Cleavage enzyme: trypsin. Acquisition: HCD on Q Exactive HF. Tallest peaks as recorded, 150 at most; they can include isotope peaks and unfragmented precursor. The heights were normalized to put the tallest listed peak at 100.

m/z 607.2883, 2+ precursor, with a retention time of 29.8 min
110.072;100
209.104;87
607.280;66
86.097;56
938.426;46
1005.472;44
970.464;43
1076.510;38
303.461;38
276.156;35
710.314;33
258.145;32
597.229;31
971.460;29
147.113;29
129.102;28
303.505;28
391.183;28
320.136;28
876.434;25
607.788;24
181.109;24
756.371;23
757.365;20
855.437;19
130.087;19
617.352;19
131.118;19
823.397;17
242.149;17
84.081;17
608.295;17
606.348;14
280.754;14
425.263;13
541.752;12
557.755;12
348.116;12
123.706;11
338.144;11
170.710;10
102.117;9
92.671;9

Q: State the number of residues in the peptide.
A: Its length is 11 residues.

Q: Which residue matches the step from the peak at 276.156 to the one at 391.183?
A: Difference 115.027, in line with aspartate (D) (residue mass 115.027).

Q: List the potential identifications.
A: HAEGSDLLDEK
Chance of being right: 99%

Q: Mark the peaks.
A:
Imm-K-NH3 84.081
Imm-L/I 86.097
Imm-H 110.072
y1-H2O 129.102
y1-NH3 130.087
y1 147.113
a2 181.109
b2 209.104
y2-H2O 258.145
y2 276.156
b3-H2O 320.136
b3 338.144
y3 391.183
b6 597.229
y5 617.352
b7 710.314
b8 823.397
y8 876.434
b9 938.426
y9 1005.472
y10 1076.510

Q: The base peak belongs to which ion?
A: m/z 110.072 is labelled Imm-H, which refers to the immonium ion of histidine.

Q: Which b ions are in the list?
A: b2, b3, b6, b7, b8 and b9.